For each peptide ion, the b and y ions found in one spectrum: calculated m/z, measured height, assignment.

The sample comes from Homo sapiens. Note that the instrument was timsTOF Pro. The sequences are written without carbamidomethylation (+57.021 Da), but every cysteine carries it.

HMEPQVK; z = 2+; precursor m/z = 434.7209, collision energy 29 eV
(269.107, 95) <b2>
(374.240, 67) <y3>
(398.149, 70) <b3>
(471.293, 100) <y4>
(495.202, 51) <b4>
(600.335, 48) <y5>
(623.261, 71) <b5>
(731.376, 54) <y6>

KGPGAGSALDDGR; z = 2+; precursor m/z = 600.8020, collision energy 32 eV
(347.167, 100) <y3>
(462.194, 58) <y4>
(733.348, 56) <y7>
(854.437, 56) <b10>
(861.406, 59) <y9>
(918.428, 7) <y10>
(969.464, 36) <b11>
(1015.480, 37) <y11>
(1072.502, 78) <y12>

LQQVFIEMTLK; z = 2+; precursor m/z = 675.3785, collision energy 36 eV
(242.150, 74) <b2>
(361.245, 68) <y3>
(370.208, 100) <b3>
(492.285, 47) <y4>
(616.345, 34) <b5>
(621.328, 45) <y5>
(734.412, 69) <y6>
(881.480, 41) <y7>
(980.549, 18) <y8>
(1108.607, 7) <y9>
(1236.666, 44) <y10>

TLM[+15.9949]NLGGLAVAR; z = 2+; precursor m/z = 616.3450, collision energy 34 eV
(246.156, 46) <y2>
(345.224, 74) <y3>
(416.262, 65) <y4>
(476.217, 53) <b4>
(529.346, 46) <y5>
(586.367, 62) <y6>
(589.301, 65) <b5>
(643.389, 100) <y7>
(756.473, 63) <y8>
(816.428, 37) <b8>
(870.516, 56) <y9>
(887.466, 36) <b9>
(1017.551, 69) <y10>

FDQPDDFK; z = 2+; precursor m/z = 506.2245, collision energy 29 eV
(263.103, 97) <b2>
(294.181, 100) <y2>
(409.208, 100) <y3>
(524.235, 83) <y4>
(603.241, 96) <b5>
(621.288, 70) <y5>
(718.268, 48) <b6>
(749.346, 73) <y6>
(864.373, 78) <y7>

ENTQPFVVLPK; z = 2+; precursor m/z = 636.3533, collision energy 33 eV
(244.166, 84) <y2>
(357.250, 32) <y3>
(456.318, 26) <y4>
(702.455, 17) <y6>
(799.508, 100) <y7>
(927.566, 47) <y8>
(1028.614, 53) <y9>

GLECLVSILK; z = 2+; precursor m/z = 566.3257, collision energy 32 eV
(260.197, 46) <y2>
(300.155, 7) <b3>
(373.281, 35) <y3>
(460.186, 42) <b4>
(460.313, 67) <y4>
(559.381, 68) <y5>
(573.270, 29) <b5>
(672.339, 29) <b6>
(672.465, 41) <y6>
(832.496, 100) <y7>
(872.455, 18) <b8>
(961.539, 95) <y8>

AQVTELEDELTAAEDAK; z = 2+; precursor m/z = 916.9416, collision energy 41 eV
(200.103, 41) <b2>
(218.150, 13) <y2>
(299.171, 18) <b3>
(333.177, 9) <y3>
(400.219, 45) <b4>
(462.219, 18) <y4>
(529.262, 57) <b5>
(533.257, 53) <y5>
(604.294, 100) <y6>
(642.346, 37) <b6>
(705.341, 56) <y7>
(771.388, 44) <b7>
(818.425, 14) <y8>
(886.415, 19) <b8>
(947.468, 14) <y9>
(1015.458, 18) <b9>
(1062.495, 63) <y10>
(1128.542, 7) <b10>
(1191.538, 82) <y11>
(1229.590, 7) <b11>
(1300.627, 5) <b12>
(1304.622, 42) <y12>
(1371.664, 12) <b13>
(1433.664, 14) <y13>
(1500.706, 10) <b14>
(1534.712, 14) <y14>
(1633.780, 13) <y15>

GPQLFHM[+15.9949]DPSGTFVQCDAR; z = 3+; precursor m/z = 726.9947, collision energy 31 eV
(283.140, 57) <b3>
(471.711, 81) <b8(2+)>
(521.214, 54) <y4>
(527.243, 56) <y9(2+)>
(543.293, 36) <b5>
(619.285, 97) <y11(2+)>
(642.788, 59) <b12(2+)>
(649.272, 100) <y5>
(748.341, 83) <y6>
(765.856, 71) <b14(2+)>
(827.387, 52) <b7>
(895.409, 55) <y7>
(996.457, 39) <y8>
(1053.478, 34) <y9>
(1284.568, 33) <b12>
(1431.636, 7) <b13>

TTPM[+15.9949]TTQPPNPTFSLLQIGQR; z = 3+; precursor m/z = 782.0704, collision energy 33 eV
(300.155, 24) <b3>
(360.199, 23) <y3>
(447.191, 19) <b4>
(473.283, 16) <y4>
(548.238, 15) <b5>
(601.342, 66) <y5>
(630.359, 29) <y11(2+)>
(649.286, 24) <b6>
(714.426, 100) <y6>
(735.907, 26) <y13(2+)>
(777.345, 66) <b7>
(784.433, 49) <y14(2+)>
(827.510, 14) <y7>
(848.462, 41) <y15(2+)>
(874.398, 17) <b8>
(914.542, 82) <y8>
(949.510, 30) <y17(2+)>
(971.450, 11) <b9>
(1023.028, 22) <y18(2+)>
(1061.610, 10) <y9>
(1071.554, 16) <y19(2+)>
(1085.493, 9) <b10>
(1259.711, 13) <y11>
(1283.594, 14) <b12>
(1373.754, 13) <y12>
(1430.662, 12) <b13>
(1630.778, 7) <b15>

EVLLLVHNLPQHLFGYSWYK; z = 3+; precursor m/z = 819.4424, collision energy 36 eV
(229.118, 18) <b2>
(310.176, 12) <y2>
(342.202, 60) <b3>
(455.286, 81) <b4>
(459.774, 20) <b8(2+)>
(496.255, 18) <y3>
(568.370, 46) <b5>
(583.287, 13) <y4>
(600.795, 15) <y9(2+)>
(667.439, 42) <b6>
(697.401, 44) <b12(2+)>
(713.351, 34) <y11(2+)>
(746.351, 14) <y5>
(753.943, 44) <b13(2+)>
(769.893, 18) <y12(2+)>
(803.372, 33) <y6>
(804.498, 17) <b7>
(826.915, 33) <y13(2+)>
(827.477, 17) <b14(2+)>
(855.988, 15) <b15(2+)>
(895.444, 24) <y14(2+)>
(918.541, 34) <b8>
(937.520, 13) <b16(2+)>
(944.978, 26) <y15(2+)>
(950.441, 100) <y7>
(981.036, 15) <b17(2+)>
(1001.520, 37) <y16(2+)>
(1031.625, 17) <b9>
(1058.062, 20) <y17(2+)>
(1063.525, 20) <y8>
(1074.075, 21) <b18(2+)>
(1114.604, 31) <y18(2+)>
(1155.607, 19) <b19(2+)>
(1164.139, 16) <y19(2+)>
(1200.584, 44) <y9>
(1256.736, 29) <b11>
(1425.695, 17) <y11>
(1538.779, 2) <y12>

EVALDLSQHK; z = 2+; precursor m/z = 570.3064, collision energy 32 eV
(229.118, 41) <b2>
(284.172, 53) <y2>
(300.155, 55) <b3>
(499.262, 70) <y4>
(528.266, 30) <b5>
(612.346, 39) <y5>
(727.373, 100) <y6>
(728.383, 43) <b7>
(840.457, 41) <y7>
(911.495, 66) <y8>
(1010.563, 36) <y9>

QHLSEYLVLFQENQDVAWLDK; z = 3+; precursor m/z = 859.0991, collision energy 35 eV
(262.140, 100) <y2>
(375.224, 50) <y3>
(379.209, 30) <b3>
(487.751, 52) <y8(2+)>
(542.295, 45) <b9(2+)>
(561.303, 33) <y4>
(595.283, 24) <b5>
(632.340, 59) <y5>
(673.323, 47) <y11(2+)>
(679.859, 47) <b11(2+)>
(731.409, 39) <y6>
(744.380, 48) <b12(2+)>
(746.857, 65) <y12(2+)>
(801.402, 46) <b13(2+)>
(846.436, 21) <y7>
(852.933, 54) <y14(2+)>
(871.431, 29) <b7>
(970.499, 48) <b8>
(974.494, 49) <y8>
(1083.583, 38) <b9>
(1088.537, 34) <y9>
(1217.580, 41) <y10>
(1230.652, 9) <b10>
(1345.638, 12) <y11>
(1492.707, 20) <y12>